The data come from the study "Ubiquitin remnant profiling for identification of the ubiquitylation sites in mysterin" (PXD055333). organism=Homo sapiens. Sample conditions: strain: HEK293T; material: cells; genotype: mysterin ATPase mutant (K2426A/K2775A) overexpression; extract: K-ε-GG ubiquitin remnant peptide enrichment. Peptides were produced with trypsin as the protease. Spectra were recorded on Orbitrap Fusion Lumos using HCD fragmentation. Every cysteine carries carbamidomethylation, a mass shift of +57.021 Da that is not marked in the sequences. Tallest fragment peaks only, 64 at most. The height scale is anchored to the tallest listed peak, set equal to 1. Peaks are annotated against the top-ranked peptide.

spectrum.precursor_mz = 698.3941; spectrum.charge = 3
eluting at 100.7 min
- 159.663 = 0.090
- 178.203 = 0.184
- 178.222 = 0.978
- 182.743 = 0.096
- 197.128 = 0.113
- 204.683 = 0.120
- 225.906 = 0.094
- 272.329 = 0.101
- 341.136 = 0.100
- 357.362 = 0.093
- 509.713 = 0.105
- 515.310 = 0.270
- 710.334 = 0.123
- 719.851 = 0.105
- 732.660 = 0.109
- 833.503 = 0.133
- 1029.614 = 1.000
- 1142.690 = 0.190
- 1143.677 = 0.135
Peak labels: y6 (833.503), y8 (1029.614), y8(2+) (515.310), y9 (1142.690), b6 (710.334), a2 (197.128)
Peptide candidates:
1) (-17.03)-QILENELQIPVSK(+114.04)MLLK, probability 75%
2) (-17.03)-QILENELQIPVSKMLLK(+114.04), probability 15%
Organism: Homo sapiens
Neutral mass: 2092.160 Da